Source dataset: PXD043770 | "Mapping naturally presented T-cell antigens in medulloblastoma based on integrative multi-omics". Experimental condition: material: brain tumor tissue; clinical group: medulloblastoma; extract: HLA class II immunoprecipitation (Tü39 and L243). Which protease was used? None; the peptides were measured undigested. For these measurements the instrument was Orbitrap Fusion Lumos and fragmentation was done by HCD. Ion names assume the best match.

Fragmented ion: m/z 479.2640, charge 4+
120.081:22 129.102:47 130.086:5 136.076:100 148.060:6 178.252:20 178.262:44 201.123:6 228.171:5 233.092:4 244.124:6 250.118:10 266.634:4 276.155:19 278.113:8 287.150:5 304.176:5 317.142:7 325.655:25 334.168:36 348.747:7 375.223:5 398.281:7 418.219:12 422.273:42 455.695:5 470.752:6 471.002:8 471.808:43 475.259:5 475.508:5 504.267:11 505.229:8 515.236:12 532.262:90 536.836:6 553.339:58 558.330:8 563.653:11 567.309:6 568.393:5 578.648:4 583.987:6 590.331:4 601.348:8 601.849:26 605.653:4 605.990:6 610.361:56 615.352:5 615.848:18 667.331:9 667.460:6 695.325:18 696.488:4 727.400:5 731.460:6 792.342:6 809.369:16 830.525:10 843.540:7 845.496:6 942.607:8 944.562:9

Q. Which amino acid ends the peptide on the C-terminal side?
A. E, glutamate.

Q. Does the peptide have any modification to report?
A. None.

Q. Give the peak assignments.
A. 148.060: y1 +E, 276.155: y2 +K, 375.223: y3 +V, 843.540: y7, 422.273: y7^2+, 942.607: y8 +V, 471.808: y8^2+, 553.339: y9^2+ +Y, 610.361: y10^2+ +N, 304.176: b2 +FR, 418.219: b3 +N, 532.262: b4 +N, 266.634: b4^2+, 695.325: b5 +Y, 809.369: b6 +N, 601.849: y10-17^2+, 287.150: b2-17, 515.236: b4-17, 792.342: b6-17, 504.267: a4, 667.331: a5, 228.171: internal KV, 250.118: internal NY-28, 278.113: internal NY, 120.081: immonium F, 136.076: immonium Y

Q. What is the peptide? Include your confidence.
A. FRNNYNYVIRAKVKE 99%

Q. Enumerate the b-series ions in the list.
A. b2, b3, b4, b5 and b6.

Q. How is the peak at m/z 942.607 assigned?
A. The ion observed at m/z 942.607 is y8. It represents the last 8 residues (VIRAKVKE), charge 1+.

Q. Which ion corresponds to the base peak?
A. mz=136.076; ion=immonium Y; description=the immonium ion of tyrosine

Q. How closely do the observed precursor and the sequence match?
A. m/z (calc) = 479.2641; error = -0.1 ppm.